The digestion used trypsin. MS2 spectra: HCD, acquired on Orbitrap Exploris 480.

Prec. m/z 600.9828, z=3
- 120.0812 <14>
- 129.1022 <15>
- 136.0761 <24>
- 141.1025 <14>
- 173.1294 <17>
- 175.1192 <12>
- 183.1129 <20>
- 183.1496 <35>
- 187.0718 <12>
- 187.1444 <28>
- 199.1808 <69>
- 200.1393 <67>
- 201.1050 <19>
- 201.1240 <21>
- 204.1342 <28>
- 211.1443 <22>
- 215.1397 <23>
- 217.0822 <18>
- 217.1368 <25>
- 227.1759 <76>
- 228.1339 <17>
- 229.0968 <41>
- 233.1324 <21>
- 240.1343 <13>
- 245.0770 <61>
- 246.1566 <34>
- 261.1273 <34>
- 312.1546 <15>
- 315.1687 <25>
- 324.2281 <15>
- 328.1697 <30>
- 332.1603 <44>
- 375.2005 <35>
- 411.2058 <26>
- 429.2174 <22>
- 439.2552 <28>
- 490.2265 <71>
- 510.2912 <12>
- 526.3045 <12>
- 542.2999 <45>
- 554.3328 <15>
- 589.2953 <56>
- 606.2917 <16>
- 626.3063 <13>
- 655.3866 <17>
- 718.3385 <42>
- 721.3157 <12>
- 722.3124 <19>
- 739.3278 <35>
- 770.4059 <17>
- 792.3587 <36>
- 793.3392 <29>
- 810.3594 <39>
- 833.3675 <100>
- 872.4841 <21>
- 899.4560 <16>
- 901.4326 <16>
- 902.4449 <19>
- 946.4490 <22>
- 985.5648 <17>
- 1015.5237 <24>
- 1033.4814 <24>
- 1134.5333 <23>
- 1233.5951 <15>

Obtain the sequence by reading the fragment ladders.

Converting the precursor at m/z 600.9828 (3+) to neutral mass gives 1799.927 Da.

y ladder, starting at 19.018 for water plus a proton, read from the C-terminus:
y1 175.1192: +156.1014 = R
y2 246.1566: +71.0374 = A
y3 375.2005: +129.0439 = E
y4 490.2265: +115.0260 = D
y5 589.2953: +99.0688 = V
y6 718.3385: +129.0432 = E
y7 833.3675: +115.0290 = D
y8 946.4490: +113.0815 = L/I
y9 1033.4814: +87.0324 = S
y10 1134.5333: +101.0519 = T
y11 1233.5951: +99.0618 = V
Remainder from the last y ion to MH+: 567.34 = residues not identified by this step

What the steps support is {567.34}VTSLDEVDEAR; they leave the rest open. Leu and Ile weigh the same, so both are written L.

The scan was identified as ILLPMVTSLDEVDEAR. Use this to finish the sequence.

ILLPM accounts for the 567.34 gap (calc. 567.345).
Its calculated mass is 1799.934 Da, and the precursor gives 1799.927.

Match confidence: very strong, 99%
Ion assignments: y1 175.1192, a2 199.1808, b2 227.1759, y2 246.1566, LLP internal 324.2281, PMV internal 328.1697, y3 375.2005, PMVT internal 429.2174, y4 490.2265, y5 589.2953, y6 718.3385, y7 833.3675, y8 946.4490, y9 1033.4814, y10 1134.5333, y11 1233.5951